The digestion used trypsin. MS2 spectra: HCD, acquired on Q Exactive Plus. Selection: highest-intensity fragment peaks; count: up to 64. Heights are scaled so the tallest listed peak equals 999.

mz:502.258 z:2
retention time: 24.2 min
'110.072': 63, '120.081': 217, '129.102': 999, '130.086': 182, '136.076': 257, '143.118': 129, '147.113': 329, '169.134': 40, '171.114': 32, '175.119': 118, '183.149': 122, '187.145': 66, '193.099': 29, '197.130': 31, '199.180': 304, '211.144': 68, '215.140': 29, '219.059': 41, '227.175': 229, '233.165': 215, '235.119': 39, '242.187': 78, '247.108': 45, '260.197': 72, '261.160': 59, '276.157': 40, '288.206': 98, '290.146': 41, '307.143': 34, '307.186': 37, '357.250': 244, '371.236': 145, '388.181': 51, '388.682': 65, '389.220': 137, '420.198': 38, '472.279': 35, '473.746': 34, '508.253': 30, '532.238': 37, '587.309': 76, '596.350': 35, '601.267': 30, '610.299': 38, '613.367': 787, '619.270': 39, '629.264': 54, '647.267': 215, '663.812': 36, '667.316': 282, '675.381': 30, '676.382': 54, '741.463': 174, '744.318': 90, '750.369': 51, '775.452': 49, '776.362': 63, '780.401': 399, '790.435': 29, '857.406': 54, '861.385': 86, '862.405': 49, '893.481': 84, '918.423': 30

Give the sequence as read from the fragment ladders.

Precursor m/z 502.258, charge 2+, neutral mass 1002.501 Da.

y ladder, starting at 19.018 for water plus a proton, read from the C-terminus:
y1 147.113: +128.095 = K
y2 260.197: +113.084 = L/I
y3 357.250: +97.053 = P
y4 472.279: +115.029 = D
y5 587.309: +115.030 = D
y6 750.369: +163.060 = Y
End of the y ladder to MH+: 253.14 = possibly P + R (order not shown)

b-ion series, N-terminus onward, starting at 1.007 (a proton):
b2 171.114: +170.107 = possibly A + V, or G + L/I (order not shown)
b? 532.238: +361.124 = a stretch that the mass alone does not identify
b? 647.267: +115.029 = D
b? 744.318: +97.051 = P
b? 857.406: +113.088 = L/I
Remaining mass between the last b ion and MH+ - H2O: 128.09 = K

Given the precursor mass, the b ion at 171.114 and the y ion at 750.369 break bonds that are 83.03 apart: T(-18.01)

What the steps support is <170.107>T[Dehydrated]YDDPLK; they leave the rest open. Leu and Ile weigh the same, so both are written L.

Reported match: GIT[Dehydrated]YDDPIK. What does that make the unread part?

170.107 = GI (calculated 170.106)
Its calculated mass is 1002.502 Da, and the precursor gives 1002.501.

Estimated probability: 0.90
Matched peaks:
| m/z | ion |
|---|---|
| 129.10 | y1-H2O+ |
| 130.09 | y1-NH3+ |
| 136.08 | Y immonium |
| 143.12 | a2+ |
| 147.11 | y1+ |
| 171.11 | b2+ |
| 242.19 | y2-H2O+ |
| 260.20 | y2+ |
| 357.25 | y3+ |
| 472.28 | y4+ |
| 473.75 | y8++ |
| 532.24 | b5+ |
| 587.31 | y5+ |
| 619.27 | a6+ |
| 629.26 | b6-H2O+ |
| 647.27 | b6+ |
| 744.32 | b7+ |
| 750.37 | y6+ |
| 857.41 | b8+ |